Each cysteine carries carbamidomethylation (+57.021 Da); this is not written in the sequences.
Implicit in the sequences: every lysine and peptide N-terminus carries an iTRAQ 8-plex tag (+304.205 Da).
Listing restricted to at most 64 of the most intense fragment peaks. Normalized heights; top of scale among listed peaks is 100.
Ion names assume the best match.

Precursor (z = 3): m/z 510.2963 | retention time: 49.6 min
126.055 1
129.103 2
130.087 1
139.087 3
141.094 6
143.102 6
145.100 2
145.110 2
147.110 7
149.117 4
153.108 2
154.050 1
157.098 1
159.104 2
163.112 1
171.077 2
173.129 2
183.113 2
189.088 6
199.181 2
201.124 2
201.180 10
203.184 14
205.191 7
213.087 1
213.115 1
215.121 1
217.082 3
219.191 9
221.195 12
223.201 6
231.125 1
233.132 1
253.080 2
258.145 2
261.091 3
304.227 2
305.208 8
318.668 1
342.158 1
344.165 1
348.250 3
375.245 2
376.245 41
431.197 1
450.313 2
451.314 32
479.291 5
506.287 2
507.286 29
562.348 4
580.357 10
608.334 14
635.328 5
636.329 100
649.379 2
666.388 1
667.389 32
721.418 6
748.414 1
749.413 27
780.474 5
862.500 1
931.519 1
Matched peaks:
451.314 y1 +K
580.357 y2 +E
667.389 y3 +S
780.474 y4 +I
376.245 b1 +A
507.286 b2 +M
636.329 b3 +E
749.413 b4 +I
862.500 b5 +I
562.348 y2-H2O
649.379 y3-H2O
931.519 b6-H2O
348.250 a1
479.291 a2
608.334 a3
721.418 a4
173.129 int(IS-CO)
183.113 int(IS-H2O)
189.088 int(SE-CO)
201.124 int(IS)
217.082 int(SE)
261.091 int(ME)
Proposed sequence: AMEIISEK 0.99
Molecular formula: C53[13C]14H117N15[15N]2O20S | Bond coverage: 7 of 7 | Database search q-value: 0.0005 | Order not fixed by the main ion series: none

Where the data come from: Sample species: Sus scrofa domesticus. Recorded for this sample: run type: fraction series; strain: Duroc x Landrace x Large White crossbred; material: longissimus dorsi skeletal muscle; multiplexed diets: control (1.31% lysine), lysine deficiency (0.83% lysine), lysine rescue, pooled reference; fraction: 10. The proteins had been digested by trypsin. Fragmentation: HCD; instrument: Orbitrap Fusion.